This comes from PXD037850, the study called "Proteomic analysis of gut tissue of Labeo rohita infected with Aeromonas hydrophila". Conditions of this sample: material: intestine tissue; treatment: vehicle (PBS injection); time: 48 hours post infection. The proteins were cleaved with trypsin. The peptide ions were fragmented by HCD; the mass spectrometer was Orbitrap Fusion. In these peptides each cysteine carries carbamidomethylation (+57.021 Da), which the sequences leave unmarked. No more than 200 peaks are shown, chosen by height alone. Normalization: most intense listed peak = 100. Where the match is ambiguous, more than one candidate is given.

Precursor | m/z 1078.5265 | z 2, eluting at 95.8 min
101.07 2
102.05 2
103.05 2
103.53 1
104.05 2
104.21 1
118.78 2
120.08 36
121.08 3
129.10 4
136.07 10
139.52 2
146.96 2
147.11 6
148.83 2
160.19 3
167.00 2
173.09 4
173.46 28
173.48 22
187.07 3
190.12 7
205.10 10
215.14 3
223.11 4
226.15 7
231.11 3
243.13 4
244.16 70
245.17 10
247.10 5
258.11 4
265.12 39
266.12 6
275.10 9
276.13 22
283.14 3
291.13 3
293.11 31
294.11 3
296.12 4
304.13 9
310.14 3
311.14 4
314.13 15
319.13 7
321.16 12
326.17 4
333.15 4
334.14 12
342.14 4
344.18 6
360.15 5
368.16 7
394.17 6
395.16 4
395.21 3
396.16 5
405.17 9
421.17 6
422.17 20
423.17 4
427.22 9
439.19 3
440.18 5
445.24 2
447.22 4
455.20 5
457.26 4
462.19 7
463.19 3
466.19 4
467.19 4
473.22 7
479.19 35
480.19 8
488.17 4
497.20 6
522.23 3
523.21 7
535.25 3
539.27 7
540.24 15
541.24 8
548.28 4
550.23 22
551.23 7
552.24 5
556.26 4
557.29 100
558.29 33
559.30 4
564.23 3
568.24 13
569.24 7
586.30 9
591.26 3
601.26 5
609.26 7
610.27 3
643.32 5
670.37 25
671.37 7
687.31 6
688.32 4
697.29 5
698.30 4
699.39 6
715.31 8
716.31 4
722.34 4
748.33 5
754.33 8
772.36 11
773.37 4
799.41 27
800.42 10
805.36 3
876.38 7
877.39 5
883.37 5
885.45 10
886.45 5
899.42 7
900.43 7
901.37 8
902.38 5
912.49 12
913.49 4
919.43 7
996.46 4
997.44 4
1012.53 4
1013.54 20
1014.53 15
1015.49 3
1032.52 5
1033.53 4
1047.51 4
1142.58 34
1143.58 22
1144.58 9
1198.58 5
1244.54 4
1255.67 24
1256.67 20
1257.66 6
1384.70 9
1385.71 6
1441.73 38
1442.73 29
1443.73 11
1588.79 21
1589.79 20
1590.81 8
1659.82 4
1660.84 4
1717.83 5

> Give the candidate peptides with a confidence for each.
{"EYFGAFGEIETIELPTDPK": 0.99}

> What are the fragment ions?
557.29 -> y5 | 244.16 -> y2 | 265.12 -> a2 | 1441.73 -> y13 | 120.08 -> imm(F) | 479.19 -> b4-H2O | 1142.58 -> y10 | 558.29 -> y5 isotope | 293.11 -> b2 | 1442.73 -> y13 isotope | 799.41 -> y7 | 670.37 -> y6 | 1255.67 -> y11 | 550.23 -> b5-H2O | 1143.58 -> y10 isotope | 276.13 -> internal FGA | 1588.79 -> y14 | 1256.67 -> y11 isotope | 1013.54 -> y9 | 1589.79 -> y14 isotope | 422.17 -> b3-H2O | 540.24 -> a5 | 314.13 -> internal PTD | 568.24 -> b5 | 912.49 -> y8 | 334.14 -> internal FGE | 1443.73 -> y13 2nd isotope | 800.42 -> y7 isotope | 205.10 -> internal FG | 136.07 -> imm(Y) | 245.17 -> y2 isotope | 405.17 -> internal AFGE | 1384.70 -> y12 | 427.22 -> internal LPTD | 1144.58 -> y10 2nd isotope | 275.10 -> b2-H2O | 901.37 -> b8 | 541.24 -> a5 isotope | 480.19 -> b4-H2O isotope | 551.23 -> b5-H2O isotope | 226.15 -> y2-H2O | 539.27 -> y5-H2O | 368.16 -> internal YFG | 473.22 -> internal EIET | 569.24 -> b5 isotope | 671.37 -> y6 isotope | 1257.66 -> y11 2nd isotope | 147.11 -> y1 | 344.18 -> internal IET | 1385.71 -> y12 isotope | 266.12 -> a2 isotope | 497.20 -> b4 | 440.18 -> b3 | 697.29 -> b6-H2O | 902.38 -> b8 isotope | 423.17 -> b3-H2O isotope | 1659.82 -> y15 | 913.49 -> y8 isotope | 243.13 -> internal EI | 1244.54 -> b11 | 698.30 -> b6-H2O isotope | 457.26 -> internal IETI | 447.22 -> internal FGEI | 333.15 -> internal GAFG | 129.10 -> y1-H2O | 296.12 -> internal PTD-H2O | 326.17 -> internal IET-H2O | 311.14 -> internal YF | 215.14 -> internal TI | 294.11 -> b2 isotope | 187.07 -> internal GE | 439.19 -> internal YFGA | 283.14 -> internal YF-CO | 121.08 -> imm(F) isotope | 102.05 -> a1

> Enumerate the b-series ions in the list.
b2, b3, b4, b5, b8 and b11.

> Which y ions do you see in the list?
y1, y2, y5, y6, y7, y8, y9, y10, y11, y12, y13, y14 and y15.

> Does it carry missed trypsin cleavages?
No missed cleavages.